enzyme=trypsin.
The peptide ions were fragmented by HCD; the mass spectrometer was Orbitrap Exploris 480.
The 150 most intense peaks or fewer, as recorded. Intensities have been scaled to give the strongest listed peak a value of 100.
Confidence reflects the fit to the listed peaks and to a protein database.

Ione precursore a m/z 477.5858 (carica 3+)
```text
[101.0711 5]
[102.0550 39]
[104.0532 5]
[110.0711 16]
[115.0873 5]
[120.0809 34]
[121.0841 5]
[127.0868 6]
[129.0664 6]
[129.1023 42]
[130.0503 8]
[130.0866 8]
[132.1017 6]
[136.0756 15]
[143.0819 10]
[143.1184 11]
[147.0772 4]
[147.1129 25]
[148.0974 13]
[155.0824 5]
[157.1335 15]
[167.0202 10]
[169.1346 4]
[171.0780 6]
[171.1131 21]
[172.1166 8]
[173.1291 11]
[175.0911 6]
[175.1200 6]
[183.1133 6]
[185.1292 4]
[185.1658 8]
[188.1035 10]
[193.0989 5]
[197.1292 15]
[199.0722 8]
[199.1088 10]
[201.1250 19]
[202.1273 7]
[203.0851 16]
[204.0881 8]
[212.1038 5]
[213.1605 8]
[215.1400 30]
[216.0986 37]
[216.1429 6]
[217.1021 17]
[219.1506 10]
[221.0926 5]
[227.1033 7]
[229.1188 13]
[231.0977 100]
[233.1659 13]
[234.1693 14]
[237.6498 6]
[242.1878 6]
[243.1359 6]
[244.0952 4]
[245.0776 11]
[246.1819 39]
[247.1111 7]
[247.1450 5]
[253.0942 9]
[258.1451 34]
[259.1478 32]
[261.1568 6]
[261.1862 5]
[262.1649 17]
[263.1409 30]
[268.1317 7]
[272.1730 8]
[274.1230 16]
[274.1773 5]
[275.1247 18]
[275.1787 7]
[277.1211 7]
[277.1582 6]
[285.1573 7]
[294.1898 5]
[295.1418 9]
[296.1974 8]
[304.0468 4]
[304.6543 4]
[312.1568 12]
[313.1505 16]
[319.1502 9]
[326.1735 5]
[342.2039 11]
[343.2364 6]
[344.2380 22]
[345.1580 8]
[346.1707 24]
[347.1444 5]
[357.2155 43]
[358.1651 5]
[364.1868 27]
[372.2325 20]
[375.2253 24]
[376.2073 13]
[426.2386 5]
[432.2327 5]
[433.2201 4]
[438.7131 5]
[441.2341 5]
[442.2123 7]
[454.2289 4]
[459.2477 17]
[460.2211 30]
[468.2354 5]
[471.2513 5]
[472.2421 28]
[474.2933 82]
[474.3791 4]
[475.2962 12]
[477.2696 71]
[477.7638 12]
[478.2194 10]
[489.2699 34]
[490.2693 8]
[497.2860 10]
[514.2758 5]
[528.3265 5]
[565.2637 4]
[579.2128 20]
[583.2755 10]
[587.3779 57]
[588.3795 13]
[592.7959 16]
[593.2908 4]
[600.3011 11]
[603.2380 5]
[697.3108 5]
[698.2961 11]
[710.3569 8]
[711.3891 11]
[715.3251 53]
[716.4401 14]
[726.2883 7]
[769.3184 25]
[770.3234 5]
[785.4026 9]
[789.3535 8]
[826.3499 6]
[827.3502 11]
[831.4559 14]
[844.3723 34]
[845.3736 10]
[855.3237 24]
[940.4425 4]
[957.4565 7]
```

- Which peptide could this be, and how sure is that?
  1. KLDDQDELVEVK - 0.99

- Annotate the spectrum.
  imm(Q) at 101.07, imm(E) at 102.06, y1-H2O at 129.10, y1-NH3 at 130.09, y1 at 147.11, y4++ at 237.65, b2 at 242.19, y2 at 246.18, y5++ at 294.19, int(ELV) at 342.20, b3 at 357.22, b6++ at 358.17, y3 at 375.23, b4-H2O at 454.23, y8-H2O++ at 471.25, b4 at 472.24, y4 at 474.29, y4 isotope at 475.30, b5-NH3 at 583.28, y5 at 587.38, y5 isotope at 588.38, b5 at 600.30, b6-H2O at 697.31, b6-NH3 at 698.30, b6 at 715.33, b7-NH3 at 827.35, y7 at 831.46, b7 at 844.37, b7 isotope at 845.37, b8 at 957.46

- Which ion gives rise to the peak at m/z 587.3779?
  Peak m/z 587.3779 -> y5: the last 5 residues (LVEVK), charge 1+.

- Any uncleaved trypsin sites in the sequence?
  Yes, 1; the enzyme did not cut after K1.